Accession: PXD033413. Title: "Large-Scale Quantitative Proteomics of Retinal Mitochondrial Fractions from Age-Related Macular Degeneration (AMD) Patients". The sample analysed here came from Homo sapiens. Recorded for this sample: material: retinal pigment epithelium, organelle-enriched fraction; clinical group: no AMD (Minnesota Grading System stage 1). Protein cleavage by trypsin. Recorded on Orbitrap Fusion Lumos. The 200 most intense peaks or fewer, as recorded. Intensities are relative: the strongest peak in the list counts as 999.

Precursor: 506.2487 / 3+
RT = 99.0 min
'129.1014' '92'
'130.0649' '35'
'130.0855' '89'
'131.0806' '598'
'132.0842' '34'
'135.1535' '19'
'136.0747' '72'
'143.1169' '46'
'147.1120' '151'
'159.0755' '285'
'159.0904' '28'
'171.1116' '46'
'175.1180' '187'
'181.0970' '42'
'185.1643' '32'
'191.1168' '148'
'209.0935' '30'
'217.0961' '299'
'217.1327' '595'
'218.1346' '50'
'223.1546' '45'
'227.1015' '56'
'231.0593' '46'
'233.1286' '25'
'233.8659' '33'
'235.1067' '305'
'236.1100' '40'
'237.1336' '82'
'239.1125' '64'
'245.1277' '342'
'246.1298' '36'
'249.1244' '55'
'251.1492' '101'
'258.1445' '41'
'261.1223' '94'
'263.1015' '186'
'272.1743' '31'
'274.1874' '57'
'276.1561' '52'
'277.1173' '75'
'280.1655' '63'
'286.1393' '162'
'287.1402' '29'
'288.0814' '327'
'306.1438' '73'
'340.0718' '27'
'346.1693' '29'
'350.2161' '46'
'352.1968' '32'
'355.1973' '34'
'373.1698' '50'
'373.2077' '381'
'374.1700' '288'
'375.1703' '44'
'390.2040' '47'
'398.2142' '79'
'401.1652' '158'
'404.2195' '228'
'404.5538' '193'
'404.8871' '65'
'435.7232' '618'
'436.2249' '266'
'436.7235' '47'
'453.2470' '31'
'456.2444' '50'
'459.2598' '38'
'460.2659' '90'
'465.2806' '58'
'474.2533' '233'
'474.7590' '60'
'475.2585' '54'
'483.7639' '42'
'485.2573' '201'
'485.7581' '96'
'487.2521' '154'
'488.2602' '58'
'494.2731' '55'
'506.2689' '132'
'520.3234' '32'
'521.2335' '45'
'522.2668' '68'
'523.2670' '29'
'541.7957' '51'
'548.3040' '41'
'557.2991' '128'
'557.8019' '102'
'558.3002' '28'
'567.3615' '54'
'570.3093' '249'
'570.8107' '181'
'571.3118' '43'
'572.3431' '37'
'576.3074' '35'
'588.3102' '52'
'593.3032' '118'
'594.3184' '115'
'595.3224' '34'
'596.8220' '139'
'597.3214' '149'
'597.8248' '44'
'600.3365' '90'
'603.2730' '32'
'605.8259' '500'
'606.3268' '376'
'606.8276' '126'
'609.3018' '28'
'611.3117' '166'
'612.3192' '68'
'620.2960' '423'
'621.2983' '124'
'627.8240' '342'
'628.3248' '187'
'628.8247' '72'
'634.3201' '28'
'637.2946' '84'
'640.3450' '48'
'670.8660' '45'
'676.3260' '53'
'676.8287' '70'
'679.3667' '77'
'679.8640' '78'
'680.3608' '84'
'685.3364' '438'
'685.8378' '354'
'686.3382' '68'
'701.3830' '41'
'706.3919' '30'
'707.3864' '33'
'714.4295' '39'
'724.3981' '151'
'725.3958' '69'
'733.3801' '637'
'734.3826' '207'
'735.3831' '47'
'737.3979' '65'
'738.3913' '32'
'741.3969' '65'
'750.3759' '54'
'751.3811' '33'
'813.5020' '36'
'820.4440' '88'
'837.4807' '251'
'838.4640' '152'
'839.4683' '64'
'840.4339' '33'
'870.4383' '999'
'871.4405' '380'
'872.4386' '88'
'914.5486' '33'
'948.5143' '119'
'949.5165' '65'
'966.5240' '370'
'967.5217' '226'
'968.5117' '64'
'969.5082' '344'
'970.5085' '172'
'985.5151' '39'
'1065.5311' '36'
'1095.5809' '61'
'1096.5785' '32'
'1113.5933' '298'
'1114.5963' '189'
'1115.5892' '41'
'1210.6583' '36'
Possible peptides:
1. FDDGLVHLC(+57.02)WVR, probability 0.99
Mods: carbamidomethylation on C9
Error: -3.3 ppm
Explained intensity: 41%
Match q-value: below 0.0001
Source protein: Sphingosine kinase 2 (SPHK2, Q9NRA0)
Neutral mass: 1515.724 Da
Identified fragments:
159.0904,Imm-W
175.1180,y1
235.1067,a2
236.1100,a2 13C
263.1015,b2
274.1874,y2
286.1393,int(DGL)
287.1402,int(DGL) 13C
288.0814,int(DDG)
350.2161,int(LVH)
401.1652,int(DDGL)
435.7232,y6²⁺
436.2249,y6²⁺ 13C
436.7235,y6²⁺ 13C2
460.2659,y3
485.2573,y7²⁺
485.7581,y7²⁺ 13C
541.7957,y8²⁺
570.3093,y9²⁺
570.8107,y9²⁺ 13C
571.3118,y9²⁺ 13C2
603.2730,y4-NH3
620.2960,y4
621.2983,y4 13C
627.8240,y10²⁺
628.3248,y10²⁺ 13C
628.8247,y10²⁺ 13C2
676.3260,y11-H2O²⁺
676.8287,y11-NH3²⁺
685.3364,y11²⁺
685.8378,y11²⁺ 13C
686.3382,y11²⁺ 13C2
733.3801,y5
734.3826,y5 13C
735.3831,y5 13C2
870.4383,y6
871.4405,y6 13C
872.4386,y6 13C2
969.5082,y7
970.5085,y7 13C